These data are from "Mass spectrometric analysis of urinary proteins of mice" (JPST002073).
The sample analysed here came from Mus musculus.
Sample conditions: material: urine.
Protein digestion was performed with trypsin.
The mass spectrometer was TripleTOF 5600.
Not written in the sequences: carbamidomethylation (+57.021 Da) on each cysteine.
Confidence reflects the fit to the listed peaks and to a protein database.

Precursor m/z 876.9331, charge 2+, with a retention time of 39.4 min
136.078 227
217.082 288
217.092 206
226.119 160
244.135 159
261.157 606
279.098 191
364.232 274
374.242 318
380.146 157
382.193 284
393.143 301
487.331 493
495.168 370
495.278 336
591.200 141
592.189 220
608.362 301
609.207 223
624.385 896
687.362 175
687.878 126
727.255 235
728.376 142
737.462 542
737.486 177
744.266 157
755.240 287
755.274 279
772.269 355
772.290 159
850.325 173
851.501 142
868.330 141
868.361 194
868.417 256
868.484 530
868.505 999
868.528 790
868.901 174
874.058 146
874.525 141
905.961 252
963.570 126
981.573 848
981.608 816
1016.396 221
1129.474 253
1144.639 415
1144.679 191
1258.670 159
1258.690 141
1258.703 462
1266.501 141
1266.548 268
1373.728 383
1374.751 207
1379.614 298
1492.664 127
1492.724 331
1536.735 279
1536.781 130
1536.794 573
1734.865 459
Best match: TDYDNYIMIHLINK (almost certain, 99%)
Mods: none
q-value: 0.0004
Residues the ladder does not order: T1-D2, N13-K14
Ion assignments: imm(Y) (136.078); b2 (217.082); y2 (261.157); int. DY (279.098); y3 (374.242); b3 (380.146); int. MIH (382.193); int. YDN (393.143); y4 (487.331); b4 (495.168); int. IMIH (495.278); b5-H2O (591.200); b5-NH3 (592.189); b5 (609.207); y5 (624.385); y11^2 (687.362); y6 (737.462); b6-NH3 (755.240); b6 (772.269); b7-NH3 (868.330); precursor-NH3^2 (868.417); y7 (868.505); y8 (981.608); b8 (1016.396); b9 (1129.474); y9 (1144.639); y10 (1258.703); b10 (1266.548); y11 (1373.728); b11 (1379.614); b12 (1492.724); y12 (1536.794)